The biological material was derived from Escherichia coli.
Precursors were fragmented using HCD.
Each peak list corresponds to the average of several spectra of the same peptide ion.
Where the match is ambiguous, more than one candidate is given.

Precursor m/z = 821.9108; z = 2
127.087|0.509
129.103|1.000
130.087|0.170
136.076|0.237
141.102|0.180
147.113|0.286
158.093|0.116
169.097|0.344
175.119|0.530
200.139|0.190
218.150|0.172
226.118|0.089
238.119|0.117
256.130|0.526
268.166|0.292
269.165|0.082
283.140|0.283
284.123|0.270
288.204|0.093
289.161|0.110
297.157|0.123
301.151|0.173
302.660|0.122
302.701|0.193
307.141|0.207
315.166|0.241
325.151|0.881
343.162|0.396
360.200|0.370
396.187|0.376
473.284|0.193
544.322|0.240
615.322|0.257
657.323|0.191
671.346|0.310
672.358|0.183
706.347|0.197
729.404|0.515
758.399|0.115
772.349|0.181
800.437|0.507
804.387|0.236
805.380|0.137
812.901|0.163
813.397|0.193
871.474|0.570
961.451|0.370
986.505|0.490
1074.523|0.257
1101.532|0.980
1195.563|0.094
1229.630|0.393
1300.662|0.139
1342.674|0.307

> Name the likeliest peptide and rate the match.
[Formyl]-INSAKDDAAGQAIANR
Conf.: 0.99

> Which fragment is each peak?
y1-NH3 158.093
y1 175.119
int. AK 200.139
b2-H2O 238.119
b2 256.130
y2 289.161
a3 315.166
b3-H2O 325.151
b3 343.162
y3 360.200
b4-H2O 396.187
y4 473.284
y5 544.322
y12^2+ 615.322
b6 657.323
y7 729.404
b7 772.349
y8 800.437
precursor-H2O^2+ 812.901
precursor-NH3^2+ 813.397
y9 871.474
y10 986.505
y11 1101.532
y12 1229.630
y13 1300.662